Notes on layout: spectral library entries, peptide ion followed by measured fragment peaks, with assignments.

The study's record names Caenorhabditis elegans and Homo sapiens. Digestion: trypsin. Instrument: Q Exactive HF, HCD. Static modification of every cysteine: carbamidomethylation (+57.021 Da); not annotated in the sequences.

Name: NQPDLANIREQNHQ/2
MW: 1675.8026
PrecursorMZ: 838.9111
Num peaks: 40
129.103 174
130.087 97
132.077 780
136.076 134
147.077 125 y1
147.113 252
175.119 492
184.073 106
209.056 186
213.087 179 internal PD
226.083 475 b2-NH3
226.119 93 internal QP
243.109 465 b2
244.166 142
271.178 94
284.134 190 y2
287.136 103
326.172 130 internal PDL
468.271 97
523.233 107
611.816 159 y10²⁺
630.829 173
644.826 121
709.348 349 y12-NH3²⁺
717.858 684 y12²⁺
732.351 109
772.880 136 y13-H2O²⁺
806.381 397
811.385 136 y6
820.398 195
821.391 295
829.889 96 parent-H2O²⁺
830.391 149 parent-NH3²⁺
1038.498 175 y8
1109.551 248 y9
1151.581 122 b10
1222.610 185 y10
1393.675 141 b12
1417.689 130 y12-NH3
1434.712 999 y12
Confidence in the match: high, 99%

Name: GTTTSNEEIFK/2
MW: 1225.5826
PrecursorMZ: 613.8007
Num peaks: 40
86.097 999 immonium L/I
87.056 410 immonium N
88.040 207
101.071 189
102.055 376 immonium E
110.072 458
113.071 282
120.081 355 immonium F
129.066 275
129.103 643 y1-H2O
130.087 622 y1-NH3
131.082 375 a2
136.076 257
141.066 226 b2-H2O
143.082 234
147.113 964 y1
157.061 216
157.097 197
159.077 333 b2
171.076 200
174.087 293 internal SN-CO
175.107 178 internal TT-CO
175.122 278
185.092 284 internal TT-H2O
187.144 434
188.103 191
201.123 219
202.083 332 internal SN
203.103 178 internal TT
215.139 336
216.098 349 internal NE-CO
242.113 323 b3-H2O
244.093 188 internal NE
294.181 574 y2
407.264 200 y3
516.755 237
655.357 185
779.394 245 y6
866.429 495 y7
967.474 287 y8
Confidence in the match: high, 99%

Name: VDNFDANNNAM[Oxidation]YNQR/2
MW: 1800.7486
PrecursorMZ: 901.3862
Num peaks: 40
129.103 246
136.062 220
147.113 241
169.097 255
175.119 999 y1
187.108 234 a2
215.103 647 b2
230.077 553 internal DN
234.123 520 internal NF-CO
262.117 281 internal NF
303.177 451 y2
329.146 957 b3
377.145 382 internal DNF
417.222 683 y3
475.148 275
492.172 218 internal DNFD
563.212 206
580.288 822 y4
591.243 274 b5
663.324 330 y5-CH4SO
689.330 196
727.315 506 y5
734.356 354 y6-CH4SO
798.357 431 y6
802.415 311
848.399 564 y7-CH4SO
873.475 196
878.818 243
883.418 294
912.392 477 y7
962.442 527 y8-CH4SO
1026.435 483 y8
1076.498 819
1140.483 554 y9
1147.522 727 y10-CH4SO
1211.508 319 y10
1245.518 322
1262.559 873
1326.540 562 y11
1409.627 196 y12-CH4SO
Confidence in the match: high, 99%

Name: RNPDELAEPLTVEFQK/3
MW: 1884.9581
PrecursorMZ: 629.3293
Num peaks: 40
130.086 155 y1-NH3
136.076 195
147.113 286 y1
157.133 126
173.129 156 internal TV-CO
175.119 312
183.149 742 internal PL-CO
185.165 150
201.087 188 internal AE
201.123 182 internal TV
211.144 306 internal PL
215.139 190 internal LT
243.133 129 internal EL
244.165 142
258.144 160 y2-NH3
275.172 144 y2
294.180 124 internal PLT-H2O
312.191 185 internal PLT
322.654 139
345.187 331
362.704 178
422.240 285 y3
453.758 115
481.274 208 y8²⁺
483.231 329 b4
540.306 119 internal PLTVE
551.283 278 y4
612.274 999 b5
644.300 408
650.352 189 y5
697.367 131 a6
725.359 649 b6
751.401 488 y6
768.401 269 a7
796.395 552 b7
864.488 159 y7
897.439 326 a8
924.513 121
925.434 643 b8
961.536 386 y8
Confidence in the match: high, 99%

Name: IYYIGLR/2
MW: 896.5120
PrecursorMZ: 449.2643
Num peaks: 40
69.071 33
70.066 368
72.081 159
74.061 124
84.045 62
84.081 157
86.097 999 immonium L/I
102.055 48
110.072 198
120.081 319
129.102 245
130.086 210
136.076 766 immonium Y
143.118 124 internal IG-CO
147.113 177
157.097 29
158.092 42 y1-NH3
171.113 37 internal IG
175.121 124 y1
183.149 108
185.091 33
185.165 76
201.124 57
203.102 31
211.144 38
234.146 56
249.160 250 a2
251.103 96
260.196 30
277.155 66 b2
279.098 334
299.140 31 internal YY-CO
310.178 35
327.134 28 internal YY
328.194 46 y3-NH3
336.119 260
345.224 63 y3
458.309 71 y4
621.373 241 y5
784.439 109 y6
Confidence in the match: high, 99%